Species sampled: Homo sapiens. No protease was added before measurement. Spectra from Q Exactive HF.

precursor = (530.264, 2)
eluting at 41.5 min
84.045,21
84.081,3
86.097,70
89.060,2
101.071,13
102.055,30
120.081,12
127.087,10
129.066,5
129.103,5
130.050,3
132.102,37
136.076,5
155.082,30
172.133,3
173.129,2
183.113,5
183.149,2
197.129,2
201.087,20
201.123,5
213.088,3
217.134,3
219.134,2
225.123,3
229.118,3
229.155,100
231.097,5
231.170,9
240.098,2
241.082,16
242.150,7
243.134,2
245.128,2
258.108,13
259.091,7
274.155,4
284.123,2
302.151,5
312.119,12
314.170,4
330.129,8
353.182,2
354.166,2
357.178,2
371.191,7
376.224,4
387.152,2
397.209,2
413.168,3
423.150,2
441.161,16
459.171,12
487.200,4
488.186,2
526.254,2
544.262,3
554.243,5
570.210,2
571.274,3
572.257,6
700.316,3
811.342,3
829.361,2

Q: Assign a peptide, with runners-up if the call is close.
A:
1. EEAEIQEVL - very strong

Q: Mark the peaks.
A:
132.102: y1
231.170: y2
259.091: b2
330.129: b3
459.171: b4
572.257: b5
700.316: b6
829.361: b7
241.082: b2-18
312.119: b3-18
441.161: b4-18
554.243: b5-18
811.342: b7-18
102.055: a1
231.097: a2
544.262: a5
201.087: internal EA
201.123: internal EV-28
225.123: internal EI-18
229.118: internal EV
240.098: internal QE-18
242.150: internal IQ
243.134: internal EI
258.108: internal QE
314.170: internal AEI
353.182: internal EIQ-18
357.178: internal QEV
371.191: internal EIQ
84.045: E-18 immonium
86.097: L/I immonium
101.071: Q immonium

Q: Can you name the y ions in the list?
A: y1 and y2.

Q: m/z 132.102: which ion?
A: For m/z 132.102, the assignment is y1: the last residue (L), charge 1+.

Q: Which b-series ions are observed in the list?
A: b2, b3, b4, b5, b6 and b7.

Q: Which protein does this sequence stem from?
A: Paraneoplastic antigen Ma2 (PNMA2, Q9UL42), residues 31 to 39.